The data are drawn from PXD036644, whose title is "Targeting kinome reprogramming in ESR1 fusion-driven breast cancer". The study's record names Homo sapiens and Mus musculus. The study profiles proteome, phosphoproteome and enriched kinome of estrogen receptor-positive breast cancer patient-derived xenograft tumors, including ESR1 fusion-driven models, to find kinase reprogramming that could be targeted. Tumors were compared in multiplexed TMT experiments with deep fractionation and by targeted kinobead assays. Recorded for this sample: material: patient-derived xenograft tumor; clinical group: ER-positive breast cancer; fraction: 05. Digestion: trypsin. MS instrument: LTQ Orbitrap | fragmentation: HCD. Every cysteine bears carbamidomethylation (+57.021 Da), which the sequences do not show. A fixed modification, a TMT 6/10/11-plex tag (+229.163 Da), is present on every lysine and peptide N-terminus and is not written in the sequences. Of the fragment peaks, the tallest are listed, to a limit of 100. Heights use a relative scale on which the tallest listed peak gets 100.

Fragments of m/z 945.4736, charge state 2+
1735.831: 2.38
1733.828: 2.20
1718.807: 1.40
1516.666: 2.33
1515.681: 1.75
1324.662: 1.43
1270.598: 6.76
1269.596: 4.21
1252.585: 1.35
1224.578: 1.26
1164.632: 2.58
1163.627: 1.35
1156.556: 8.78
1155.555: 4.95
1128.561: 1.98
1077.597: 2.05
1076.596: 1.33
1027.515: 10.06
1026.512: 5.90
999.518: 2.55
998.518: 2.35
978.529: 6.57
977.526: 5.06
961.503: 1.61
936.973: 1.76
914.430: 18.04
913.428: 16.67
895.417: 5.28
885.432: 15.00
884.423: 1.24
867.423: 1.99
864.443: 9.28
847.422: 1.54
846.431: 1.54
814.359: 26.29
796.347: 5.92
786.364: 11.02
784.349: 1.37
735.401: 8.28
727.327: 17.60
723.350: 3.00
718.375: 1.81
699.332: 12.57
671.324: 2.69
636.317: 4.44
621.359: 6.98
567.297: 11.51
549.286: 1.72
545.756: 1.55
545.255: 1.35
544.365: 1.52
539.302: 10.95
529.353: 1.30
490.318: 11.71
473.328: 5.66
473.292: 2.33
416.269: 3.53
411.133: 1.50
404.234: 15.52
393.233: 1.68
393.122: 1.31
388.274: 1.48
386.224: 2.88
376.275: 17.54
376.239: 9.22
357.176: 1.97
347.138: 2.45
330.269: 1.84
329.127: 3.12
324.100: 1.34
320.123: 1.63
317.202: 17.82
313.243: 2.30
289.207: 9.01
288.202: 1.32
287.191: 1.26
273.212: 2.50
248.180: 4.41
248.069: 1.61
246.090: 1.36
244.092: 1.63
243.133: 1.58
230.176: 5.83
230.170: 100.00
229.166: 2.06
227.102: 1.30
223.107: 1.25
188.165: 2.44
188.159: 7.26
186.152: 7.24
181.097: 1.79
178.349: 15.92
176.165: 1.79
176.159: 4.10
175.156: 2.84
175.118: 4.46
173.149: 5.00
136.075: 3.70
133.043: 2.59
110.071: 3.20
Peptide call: SSYCSVIENMNK (almost certain, 99%)
Monoisotopic mass: 1888.9429 Da
Precursor neutral mass: 1888.933 Da
Order not shown by the fragments: none
Ion assignments:
mz,ion
133.043,imm. C(cam)
136.075,imm. Y
230.170,intact tag
243.133,internal IE
244.092,internal EN
246.090,internal NM
248.069,internal CS
289.207,a1
317.202,b1
324.100,internal YC
329.127,internal CSV-H2O
347.138,internal CSV
357.176,internal IEN
376.239,a2
376.275,y1
386.224,b2-H2O
393.122,internal SYC-H2O
404.234,b2
411.133,internal SYC
473.292,y2-NH3
490.318,y2
539.302,a3
549.286,b3-H2O
567.297,b3
621.359,y3
699.332,a4
718.375,y4-NH3
727.327,b4
735.401,y4
786.364,a5
796.347,b5-H2O
814.359,b5
846.431,y5-H2O
847.422,y5-NH3
864.443,y5
885.432,a6
895.417,b6-H2O
913.428,b6
914.430,b6 M+1
977.526,y6
998.518,a7
999.518,a7 M+1
1026.512,b7
1076.596,y7
1155.555,b8
1163.627,y8
1269.596,b9